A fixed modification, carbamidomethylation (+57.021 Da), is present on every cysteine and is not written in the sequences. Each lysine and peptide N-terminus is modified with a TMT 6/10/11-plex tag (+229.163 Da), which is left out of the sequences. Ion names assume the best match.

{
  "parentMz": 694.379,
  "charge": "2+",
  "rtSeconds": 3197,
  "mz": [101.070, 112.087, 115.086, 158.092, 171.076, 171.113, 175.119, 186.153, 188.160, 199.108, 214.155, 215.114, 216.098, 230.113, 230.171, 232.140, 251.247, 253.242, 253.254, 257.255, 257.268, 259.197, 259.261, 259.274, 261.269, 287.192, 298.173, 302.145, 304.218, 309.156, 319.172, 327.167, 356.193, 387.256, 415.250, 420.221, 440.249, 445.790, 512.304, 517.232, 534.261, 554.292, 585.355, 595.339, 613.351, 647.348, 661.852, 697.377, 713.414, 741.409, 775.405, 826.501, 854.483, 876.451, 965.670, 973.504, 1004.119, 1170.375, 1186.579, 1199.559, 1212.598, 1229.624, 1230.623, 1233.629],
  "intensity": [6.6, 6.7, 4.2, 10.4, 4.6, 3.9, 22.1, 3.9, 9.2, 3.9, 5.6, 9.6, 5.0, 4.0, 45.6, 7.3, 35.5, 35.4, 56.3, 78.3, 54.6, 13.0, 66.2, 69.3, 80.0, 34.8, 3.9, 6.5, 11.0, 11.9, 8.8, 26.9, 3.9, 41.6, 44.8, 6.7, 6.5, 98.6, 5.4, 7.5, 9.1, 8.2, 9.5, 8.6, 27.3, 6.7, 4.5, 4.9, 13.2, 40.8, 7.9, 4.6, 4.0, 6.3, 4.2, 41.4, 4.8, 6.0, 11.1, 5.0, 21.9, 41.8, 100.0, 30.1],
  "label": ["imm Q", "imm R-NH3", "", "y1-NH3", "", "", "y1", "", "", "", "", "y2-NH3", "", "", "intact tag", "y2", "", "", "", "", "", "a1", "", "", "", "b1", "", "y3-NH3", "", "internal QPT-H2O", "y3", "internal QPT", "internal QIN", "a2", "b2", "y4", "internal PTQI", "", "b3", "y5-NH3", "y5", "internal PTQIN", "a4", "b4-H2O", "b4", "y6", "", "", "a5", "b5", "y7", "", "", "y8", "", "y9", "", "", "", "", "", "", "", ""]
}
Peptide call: GQPTQINTSGR
ID confidence: 0.99
Lower-ranked matches: none
PTMs: only the fixed ones
Formula: C54[13C]4H99N18[15N]O20
Intensity explained: 37%
Bond coverage: 10 of 10
Protein match: Hemicentin (MGAL_10B047027, A0A8B6FU41)
Location: 1586-1596
Precursor neutral mass: 1386.743 Da
Residues the ladder does not order: none

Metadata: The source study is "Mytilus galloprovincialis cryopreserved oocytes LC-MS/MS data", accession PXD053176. Sample source (organism): Mytilus galloprovincialis. Conditions of this sample: material: oocytes; multiplexed conditions: seawater control, DMSO 1.5 M, ethylene glycol 1.5 M, each cryoprotectant with flash freezing or monitored slow freezing; fraction: 4. The proteins had been digested by trypsin. Recorded on LTQ Orbitrap Elite.